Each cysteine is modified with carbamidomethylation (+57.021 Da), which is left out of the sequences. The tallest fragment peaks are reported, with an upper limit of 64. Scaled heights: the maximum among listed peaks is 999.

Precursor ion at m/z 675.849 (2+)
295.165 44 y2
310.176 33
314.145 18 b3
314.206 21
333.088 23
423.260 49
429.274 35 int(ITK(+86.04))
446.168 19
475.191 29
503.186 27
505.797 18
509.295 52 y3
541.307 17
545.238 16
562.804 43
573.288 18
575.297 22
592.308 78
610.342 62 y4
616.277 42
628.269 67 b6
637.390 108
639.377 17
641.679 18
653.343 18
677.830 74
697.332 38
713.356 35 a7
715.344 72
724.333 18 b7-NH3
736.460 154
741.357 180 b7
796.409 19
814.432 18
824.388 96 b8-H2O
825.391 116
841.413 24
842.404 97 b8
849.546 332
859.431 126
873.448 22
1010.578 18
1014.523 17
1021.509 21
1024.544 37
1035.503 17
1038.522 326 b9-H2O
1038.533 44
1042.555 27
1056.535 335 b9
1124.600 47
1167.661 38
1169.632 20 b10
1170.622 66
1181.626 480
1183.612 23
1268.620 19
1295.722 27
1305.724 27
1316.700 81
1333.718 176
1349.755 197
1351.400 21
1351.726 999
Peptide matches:
1. NQAADQITK(+86.04)LY - high, 90%
Elemental formula: C59H95N15O21; Theoretical neutral mass: 1349.6827 Da; Matched intensity: 26%; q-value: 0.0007; From protein: Succinate--CoA ligase [GDP-forming] subunit beta, mitochondrial (Suclg2, Q9Z2I8); Species: Mus musculus; Neutral mass: 1349.683 Da; Peptide ends: one end was not made by the enzyme; Residues whose order the peaks leave open: N1-A3, A4-Q6

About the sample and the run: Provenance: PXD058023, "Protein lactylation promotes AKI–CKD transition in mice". This one is from Mus musculus. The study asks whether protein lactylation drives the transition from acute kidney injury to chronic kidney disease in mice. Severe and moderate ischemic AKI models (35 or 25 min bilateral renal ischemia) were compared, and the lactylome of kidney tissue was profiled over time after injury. The sample: material: kidney. Digested with trypsin. Spectra from timsTOF Pro. The peak lists were processed by MaxQuant, which moves fragments of known charge to their 1+ m/z.